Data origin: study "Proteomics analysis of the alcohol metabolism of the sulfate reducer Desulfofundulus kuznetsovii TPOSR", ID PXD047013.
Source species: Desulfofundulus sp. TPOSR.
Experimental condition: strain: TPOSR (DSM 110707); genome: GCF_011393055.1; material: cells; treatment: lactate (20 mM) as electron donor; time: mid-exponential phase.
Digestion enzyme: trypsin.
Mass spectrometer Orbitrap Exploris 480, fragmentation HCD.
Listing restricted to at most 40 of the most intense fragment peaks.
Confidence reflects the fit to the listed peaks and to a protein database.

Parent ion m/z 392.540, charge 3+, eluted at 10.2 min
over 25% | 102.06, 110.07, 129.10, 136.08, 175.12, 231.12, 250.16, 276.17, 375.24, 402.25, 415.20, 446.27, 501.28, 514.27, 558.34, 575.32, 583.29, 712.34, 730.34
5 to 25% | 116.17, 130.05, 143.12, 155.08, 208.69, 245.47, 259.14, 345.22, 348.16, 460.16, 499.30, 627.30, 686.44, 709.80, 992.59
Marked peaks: y1 +R at 175.12; y2 +T at 276.17; y3 +V at 375.24; y4 +A at 446.27; y5 +E at 575.32; b3 +ERE at 415.20; b4 +V at 514.27; b6 +SE at 730.34; y2-NH3 at 259.14; b5-H2O at 583.29; b6-H2O at 712.34; a1 at 102.06
Possible peptides:
1) EREVSEAVTR, firm, 99%
Modifications: none; Formula: C47H82N16O19; Calculated monoisotopic mass: 1174.5942 Da; Cleavages seen: 7 of 9; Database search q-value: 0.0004; Protein: DNA mismatch repair protein MutL (mutL, A0A1M6BMI6); Location: 312-321; Measured neutral mass: 1174.598 Da